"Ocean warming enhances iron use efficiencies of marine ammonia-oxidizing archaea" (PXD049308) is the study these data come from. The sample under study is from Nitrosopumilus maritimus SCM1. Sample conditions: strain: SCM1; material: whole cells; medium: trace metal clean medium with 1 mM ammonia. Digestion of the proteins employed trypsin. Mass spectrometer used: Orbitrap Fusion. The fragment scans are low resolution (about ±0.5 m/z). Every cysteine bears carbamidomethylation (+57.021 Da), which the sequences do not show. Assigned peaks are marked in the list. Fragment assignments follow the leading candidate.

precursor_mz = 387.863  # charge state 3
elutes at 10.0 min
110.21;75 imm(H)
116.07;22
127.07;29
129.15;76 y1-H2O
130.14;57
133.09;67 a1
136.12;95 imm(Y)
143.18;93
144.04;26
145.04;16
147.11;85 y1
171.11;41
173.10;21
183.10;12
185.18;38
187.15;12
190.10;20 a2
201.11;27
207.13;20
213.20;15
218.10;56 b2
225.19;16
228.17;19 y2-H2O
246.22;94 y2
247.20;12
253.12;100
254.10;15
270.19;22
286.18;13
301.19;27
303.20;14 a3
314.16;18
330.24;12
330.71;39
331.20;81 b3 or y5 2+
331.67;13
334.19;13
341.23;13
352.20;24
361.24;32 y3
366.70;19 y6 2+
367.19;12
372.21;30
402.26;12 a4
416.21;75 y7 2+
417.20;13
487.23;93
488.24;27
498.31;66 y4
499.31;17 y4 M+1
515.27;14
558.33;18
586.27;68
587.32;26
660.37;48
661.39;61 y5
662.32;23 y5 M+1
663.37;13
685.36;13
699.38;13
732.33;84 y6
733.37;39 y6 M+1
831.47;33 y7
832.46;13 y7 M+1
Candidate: CGLVAYHDVK (0.99)
PTMs: only the fixed ones
Molecular formula: C51H80N14O15S
Theoretical neutral mass: 1160.5648 Da
Bonds covered: 8 of 9
Source protein: DNA-directed RNA polymerase subunit beta (Nmar_0347, A9A459)
Protein positions: 1060-1069
Taxon: Nitrosopumilus maritimus
Neutral mass: 1160.567 Da
Order taken from the database: C1-G2